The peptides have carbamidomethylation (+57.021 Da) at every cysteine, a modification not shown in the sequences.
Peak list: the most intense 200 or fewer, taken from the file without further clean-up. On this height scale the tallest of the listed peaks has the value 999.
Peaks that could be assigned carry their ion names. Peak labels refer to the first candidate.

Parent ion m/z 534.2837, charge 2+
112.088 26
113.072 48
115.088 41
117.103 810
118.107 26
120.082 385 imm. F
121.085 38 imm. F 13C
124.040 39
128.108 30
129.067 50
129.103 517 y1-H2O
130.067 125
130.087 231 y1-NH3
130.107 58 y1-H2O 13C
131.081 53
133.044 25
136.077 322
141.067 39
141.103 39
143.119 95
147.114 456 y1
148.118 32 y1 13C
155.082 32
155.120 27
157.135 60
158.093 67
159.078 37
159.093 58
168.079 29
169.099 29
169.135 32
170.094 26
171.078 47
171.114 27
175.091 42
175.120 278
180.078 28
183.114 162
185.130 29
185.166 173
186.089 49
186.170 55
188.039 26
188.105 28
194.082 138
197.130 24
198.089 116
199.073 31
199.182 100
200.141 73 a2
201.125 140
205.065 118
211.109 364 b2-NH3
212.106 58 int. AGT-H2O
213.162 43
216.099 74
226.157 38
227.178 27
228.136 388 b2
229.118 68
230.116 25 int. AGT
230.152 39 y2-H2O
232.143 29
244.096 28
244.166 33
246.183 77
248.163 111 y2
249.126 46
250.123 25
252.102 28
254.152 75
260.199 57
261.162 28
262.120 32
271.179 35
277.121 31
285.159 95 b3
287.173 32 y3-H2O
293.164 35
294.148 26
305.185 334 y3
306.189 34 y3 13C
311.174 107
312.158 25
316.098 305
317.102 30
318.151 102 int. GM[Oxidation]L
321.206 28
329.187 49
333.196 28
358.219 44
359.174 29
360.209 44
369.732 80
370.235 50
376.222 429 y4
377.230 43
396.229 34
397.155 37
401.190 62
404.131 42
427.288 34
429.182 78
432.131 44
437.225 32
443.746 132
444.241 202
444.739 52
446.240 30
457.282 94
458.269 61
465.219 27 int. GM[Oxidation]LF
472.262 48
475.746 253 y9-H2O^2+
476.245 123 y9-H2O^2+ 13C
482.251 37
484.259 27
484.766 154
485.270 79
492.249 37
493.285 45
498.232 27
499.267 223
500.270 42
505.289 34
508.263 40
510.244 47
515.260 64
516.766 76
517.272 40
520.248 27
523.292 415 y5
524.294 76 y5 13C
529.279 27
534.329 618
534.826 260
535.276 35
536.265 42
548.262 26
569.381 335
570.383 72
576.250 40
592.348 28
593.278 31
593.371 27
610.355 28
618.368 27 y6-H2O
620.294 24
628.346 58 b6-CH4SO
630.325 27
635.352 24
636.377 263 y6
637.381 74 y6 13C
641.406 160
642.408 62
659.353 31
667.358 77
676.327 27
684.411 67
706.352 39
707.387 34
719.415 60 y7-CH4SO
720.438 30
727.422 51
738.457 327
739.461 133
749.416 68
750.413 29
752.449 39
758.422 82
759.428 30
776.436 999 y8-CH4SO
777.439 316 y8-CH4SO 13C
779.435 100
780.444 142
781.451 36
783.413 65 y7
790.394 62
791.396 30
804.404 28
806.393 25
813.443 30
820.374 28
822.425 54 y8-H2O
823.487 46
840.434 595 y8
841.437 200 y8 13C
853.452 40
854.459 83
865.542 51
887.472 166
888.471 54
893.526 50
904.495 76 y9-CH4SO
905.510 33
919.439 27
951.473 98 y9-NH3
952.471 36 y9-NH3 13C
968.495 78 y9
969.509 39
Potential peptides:
1. VQGM[Oxidation]LFAGTK [99%]
Modified residues: oxidation on M4
Error: +4.4 ppm
Explained intensity: 40%
Cleavages seen: 9 of 9
Neutral mass: 1066.553 Da

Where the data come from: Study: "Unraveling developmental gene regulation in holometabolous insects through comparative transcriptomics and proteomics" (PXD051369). Source species: Bombyx mori. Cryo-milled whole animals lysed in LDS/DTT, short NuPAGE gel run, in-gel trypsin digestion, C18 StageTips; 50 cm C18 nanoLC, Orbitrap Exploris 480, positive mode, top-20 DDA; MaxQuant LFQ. Experimental condition: material: whole animal; time: egg, freshly laid (white); stage: egg. Proteins were digested with trypsin. Acquisition: HCD on Orbitrap Exploris 480.